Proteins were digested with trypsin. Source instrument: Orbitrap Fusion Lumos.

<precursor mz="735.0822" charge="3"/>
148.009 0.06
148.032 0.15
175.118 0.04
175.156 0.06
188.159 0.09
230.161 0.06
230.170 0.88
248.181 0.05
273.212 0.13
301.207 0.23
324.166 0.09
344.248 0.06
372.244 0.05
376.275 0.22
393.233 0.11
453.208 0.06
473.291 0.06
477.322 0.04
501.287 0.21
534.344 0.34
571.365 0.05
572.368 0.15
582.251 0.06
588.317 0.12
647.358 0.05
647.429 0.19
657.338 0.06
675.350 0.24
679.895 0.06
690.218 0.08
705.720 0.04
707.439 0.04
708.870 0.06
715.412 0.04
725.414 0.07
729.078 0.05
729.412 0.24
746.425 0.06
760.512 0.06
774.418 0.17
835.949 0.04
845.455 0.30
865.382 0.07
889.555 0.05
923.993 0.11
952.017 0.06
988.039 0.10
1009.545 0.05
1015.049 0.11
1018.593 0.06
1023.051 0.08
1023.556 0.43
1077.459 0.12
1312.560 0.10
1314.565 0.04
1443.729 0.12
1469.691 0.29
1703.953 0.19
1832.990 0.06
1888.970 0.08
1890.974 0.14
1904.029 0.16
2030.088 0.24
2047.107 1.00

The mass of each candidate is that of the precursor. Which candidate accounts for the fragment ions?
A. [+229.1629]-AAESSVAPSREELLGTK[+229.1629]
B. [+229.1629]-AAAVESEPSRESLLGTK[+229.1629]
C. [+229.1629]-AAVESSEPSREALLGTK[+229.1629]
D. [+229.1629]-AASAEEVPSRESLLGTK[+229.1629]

Answer: A ([+229.1629]-AAESSVAPSREELLGTK[+229.1629]).

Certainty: 0.99
Peaks accounted for: 230.16 (y2-H2O++); 230.17 (whole tag); 273.21 (a1); 301.21 (b1); 344.25 (a2); 372.24 (b2); 376.28 (y1); 473.29 (a3); 477.32 (y2); 501.29 (b3); 534.34 (y3); 588.32 (b4); 647.36 (a5); 647.43 (y4); 657.34 (b5-H2O); 675.35 (b5); 679.90 (y10++); 715.41 (y11++); 729.08 (precursor-H2O+++); 729.41 (precursor-NH3+++); 746.43 (a6); 760.51 (y5); 774.42 (b6); 845.46 (b7); 889.56 (y6); 952.02 (y16++); 1018.59 (y7); 1443.73 (b12)